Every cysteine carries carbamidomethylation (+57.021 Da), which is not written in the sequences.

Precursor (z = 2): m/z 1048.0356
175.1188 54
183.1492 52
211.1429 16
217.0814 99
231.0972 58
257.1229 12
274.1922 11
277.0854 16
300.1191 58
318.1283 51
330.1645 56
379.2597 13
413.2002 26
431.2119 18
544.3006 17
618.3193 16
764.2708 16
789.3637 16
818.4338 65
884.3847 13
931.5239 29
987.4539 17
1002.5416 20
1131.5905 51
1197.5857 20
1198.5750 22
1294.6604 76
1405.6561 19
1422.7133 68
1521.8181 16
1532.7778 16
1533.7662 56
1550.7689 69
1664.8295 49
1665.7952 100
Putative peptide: TESLIQQYEAISLLNSER via the M+1 peak (confidence 90%)
Modifications: none; Chemical formula: C90H148N24O33; Theoretical neutral mass: 2093.0641 Da; Share of listed intensity explained: 70%; Bond coverage: 12 of 17; Protein match: Microtubule-actin cross-linking factor 1, isoforms 6/7 (MACF1, O94854); Location: 1881-1898; Protein's organism: Homo sapiens; Observed mass: 2094.057 Da (M+1 peak); Stretches of unproven order: T1-E2, S12-L13, L14-E17
Labelled peaks:
175.1188 54 y1
183.1492 52 ?
211.1429 16 ?
217.0814 99 int(ES)
231.0972 58 b2
257.1229 12 int(QQ)
274.1922 11 ?
277.0854 16 ?
300.1191 58 b3-H2O
318.1283 51 b3
330.1645 56 int(ESL)
379.2597 13 ?
413.2002 26 b4-H2O
431.2119 18 b4
544.3006 17 b5
618.3193 16 y5
764.2708 16 ?
789.3637 16 ?
818.4338 65 y7
884.3847 13 ?
931.5239 29 y8
987.4539 17 ?
1002.5416 20 y9
1131.5905 51 y10
1197.5857 20 ?
1198.5750 22 ?
1294.6604 76 y11
1405.6561 19 ?
1422.7133 68 y12
1521.8181 16 ?
1532.7778 16 y13-H2O
1533.7662 56 y13-NH3
1550.7689 69 y13
1664.8295 49 ?
1665.7952 100 ?

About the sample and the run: The analysed material came from Homo sapiens. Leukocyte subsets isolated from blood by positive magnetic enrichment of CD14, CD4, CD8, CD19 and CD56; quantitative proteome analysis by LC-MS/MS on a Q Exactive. Recorded for this sample: clinical group: rheumatoid arthritis; material: CD19+ B cells; treatment: tocilizumab; time: 4 months; method: LC-MS/MS Q Exactive. For digestion, trypsin was used. Ion dissociation was performed by HCD.